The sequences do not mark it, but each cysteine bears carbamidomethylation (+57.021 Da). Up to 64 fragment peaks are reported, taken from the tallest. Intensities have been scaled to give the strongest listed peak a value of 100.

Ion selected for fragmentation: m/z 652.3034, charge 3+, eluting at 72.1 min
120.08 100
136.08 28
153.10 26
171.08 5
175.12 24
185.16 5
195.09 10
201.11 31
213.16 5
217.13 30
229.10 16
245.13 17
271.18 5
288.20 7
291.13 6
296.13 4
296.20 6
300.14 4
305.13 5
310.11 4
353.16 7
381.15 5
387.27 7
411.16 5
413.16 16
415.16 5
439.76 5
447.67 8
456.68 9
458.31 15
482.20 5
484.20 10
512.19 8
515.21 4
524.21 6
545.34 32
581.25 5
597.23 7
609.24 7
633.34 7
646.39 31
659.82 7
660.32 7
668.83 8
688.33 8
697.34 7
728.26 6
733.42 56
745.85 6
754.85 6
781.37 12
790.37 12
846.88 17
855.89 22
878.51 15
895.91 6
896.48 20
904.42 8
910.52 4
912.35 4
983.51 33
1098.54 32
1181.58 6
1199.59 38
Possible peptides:
  FPMADGHTDSYSTSAVLR: 0.99
Chemical formula: C84H127N23O29S | Theoretical neutral mass: 1953.8891 Da | Error: -0.4 ppm | Intensity explained: 80% | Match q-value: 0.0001 | Neutral mass: 1953.888 Da | Residues the ladder does not order: none
Fragment annotation:
  175.12 y1 +R
  288.20 y2 +L
  387.27 y3 +V
  458.31 y4 +A
  545.34 y5 +S
  646.39 y6 +T
  733.42 y7 +S
  896.48 y8 +Y
  983.51 y9 +S
  1098.54 y10 +D
  1199.59 y11 +T
  668.83 y12++ +H
  697.34 y13++ +G
  754.85 y14++ +D
  790.37 y15++ +A
  855.89 y16++ +M
  904.42 y17++ +P
  245.13 b2 +FP
  271.18 y2-NH3
  1181.58 y11-H2O
  659.82 y12-H2O++
  688.33 y13-H2O++
  745.85 y14-H2O++
  781.37 y15-H2O++
  846.88 y16-H2O++
  217.13 a2
  185.16 int(VL-CO)
  195.09 int(GH)
  201.11 int(PM-CO)
  213.16 int(VL)
  229.10 int(PM)
  296.13 int(GHT)
  300.14 int(PMA)
  310.11 int(DGH)
  381.15 int(ADGH)
  411.16 int(DGHT)
  415.16 int(PMAD)
  609.24 int(PMADGH)
  120.08 imm(F)
  136.08 imm(Y)
  660.32 y12-H2O++ M+1

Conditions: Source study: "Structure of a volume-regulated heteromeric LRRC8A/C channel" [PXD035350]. The study covers Homo sapiens and Mus musculus. Enzyme used for proteolysis: trypsin. The instrument used was Orbitrap Exploris 480.